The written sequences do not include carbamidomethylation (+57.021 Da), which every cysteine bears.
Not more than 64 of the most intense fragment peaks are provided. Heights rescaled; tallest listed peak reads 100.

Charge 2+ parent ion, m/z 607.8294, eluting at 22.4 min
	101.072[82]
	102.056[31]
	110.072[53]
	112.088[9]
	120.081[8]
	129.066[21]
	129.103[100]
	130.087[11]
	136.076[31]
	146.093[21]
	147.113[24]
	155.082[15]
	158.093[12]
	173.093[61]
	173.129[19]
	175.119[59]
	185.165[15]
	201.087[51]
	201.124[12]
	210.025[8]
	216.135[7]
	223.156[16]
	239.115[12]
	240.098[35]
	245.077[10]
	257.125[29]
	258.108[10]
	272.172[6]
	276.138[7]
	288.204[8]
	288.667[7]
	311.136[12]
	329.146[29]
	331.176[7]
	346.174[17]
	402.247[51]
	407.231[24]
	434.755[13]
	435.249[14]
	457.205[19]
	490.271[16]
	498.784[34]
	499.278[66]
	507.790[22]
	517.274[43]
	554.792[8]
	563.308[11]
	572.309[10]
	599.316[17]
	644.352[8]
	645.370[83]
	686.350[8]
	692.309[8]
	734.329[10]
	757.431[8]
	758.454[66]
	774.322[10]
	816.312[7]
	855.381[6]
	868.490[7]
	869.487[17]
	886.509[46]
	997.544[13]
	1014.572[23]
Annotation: 175.119 is y1 | 288.204 is y2 | 402.247 is y3 | 517.274 is y4 | 645.370 is y5 | 758.454 is y6 | 886.509 is y7 | 1014.572 is y8 | 507.790 is y8++ | 572.309 is y9++ | 201.087 is b2 | 329.146 is b3 | 457.205 is b4 | 158.093 is y1-NH3 | 869.487 is y7-NH3 | 434.755 is y7-H2O++ | 435.249 is y7-NH3++ | 997.544 is y8-NH3 | 498.784 is y8-H2O++ | 499.278 is y8-NH3++ | 563.308 is y9-H2O++ | 311.136 is b3-H2O | 173.093 is a2 | 599.316 is precursor-NH3++ | 240.098 is int. EQ-H2O | 257.125 is int. QQ | 258.108 is int. EQ | 101.072 is Q immonium | 102.056 is E immonium | 112.088 is R-NH3 immonium
Match: AEQQIKDNLR (firm, 99%)
Mods: none
Calculated mass: 1213.6415 Da
Error: +2.3 ppm
Explained intensity: 64%
Bonds covered: 9 of 9
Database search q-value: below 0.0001
Protein match: Nuclear receptor coactivator 4 (NCOA4, Q13772)
Residues: 37-46
Stretches of unproven order: none

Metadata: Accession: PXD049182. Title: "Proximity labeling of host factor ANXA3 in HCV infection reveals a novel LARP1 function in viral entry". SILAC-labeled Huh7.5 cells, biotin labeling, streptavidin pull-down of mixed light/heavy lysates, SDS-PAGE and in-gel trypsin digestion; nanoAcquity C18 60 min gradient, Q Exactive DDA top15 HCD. Conditions of this sample: organism: Homo sapiens; hepatitis C virus; strain: Huh7.5; material: cell lysate streptavidin pull-down; extract: biotinylated proteins, streptavidin enrichment, in-gel trypsin digest. Proteins were subjected to digestion with trypsin. Instrument: Q Exactive, HCD.